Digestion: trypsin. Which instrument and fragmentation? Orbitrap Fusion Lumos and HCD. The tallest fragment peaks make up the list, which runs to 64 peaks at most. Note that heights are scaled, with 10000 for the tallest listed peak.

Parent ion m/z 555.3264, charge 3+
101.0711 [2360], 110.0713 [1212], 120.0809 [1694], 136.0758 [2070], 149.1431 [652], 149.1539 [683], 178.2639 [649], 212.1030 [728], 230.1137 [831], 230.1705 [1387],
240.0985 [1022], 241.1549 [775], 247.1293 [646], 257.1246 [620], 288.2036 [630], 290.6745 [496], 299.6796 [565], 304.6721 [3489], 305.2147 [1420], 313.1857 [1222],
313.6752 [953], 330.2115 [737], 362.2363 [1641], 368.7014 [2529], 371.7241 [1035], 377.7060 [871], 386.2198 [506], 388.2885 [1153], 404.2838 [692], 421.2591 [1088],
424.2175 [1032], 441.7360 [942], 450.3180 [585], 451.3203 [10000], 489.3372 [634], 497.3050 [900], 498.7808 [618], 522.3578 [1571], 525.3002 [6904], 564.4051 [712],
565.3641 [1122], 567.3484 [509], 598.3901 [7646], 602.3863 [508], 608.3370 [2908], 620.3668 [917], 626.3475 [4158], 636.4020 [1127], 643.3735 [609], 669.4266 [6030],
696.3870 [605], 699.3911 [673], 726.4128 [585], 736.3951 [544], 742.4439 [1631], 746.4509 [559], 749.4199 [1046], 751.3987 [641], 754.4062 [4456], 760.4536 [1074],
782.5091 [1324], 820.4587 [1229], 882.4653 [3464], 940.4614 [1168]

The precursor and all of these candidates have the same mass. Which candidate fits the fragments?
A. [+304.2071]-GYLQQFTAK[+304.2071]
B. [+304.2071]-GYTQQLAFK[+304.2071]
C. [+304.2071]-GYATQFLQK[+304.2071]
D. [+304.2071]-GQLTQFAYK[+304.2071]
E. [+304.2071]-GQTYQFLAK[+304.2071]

Candidate B: [+304.2071]-GYTQQLAFK[+304.2071]. Counting the matched b and y ions gives 4 for A, 9 for B, 3 for C, 2 for D and 6 for E.

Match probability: 0.99
Peak identities:
101.0711: imm. Q
120.0809: imm. F
136.0758: imm. Y
212.1030: int TQ-H2O
230.1137: int TQ
257.1246: int QQ
305.2147: tag ion
313.1857: int QLA
362.2363: b1+
451.3203: y1+
497.3050: a2+
525.3002: b2+
598.3901: y2+
608.3370: b3-H2O+
626.3475: b3+
669.4266: y3+
726.4128: a4+
736.3951: b4-H2O+
754.4062: b4+
782.5091: y4+
882.4653: b5+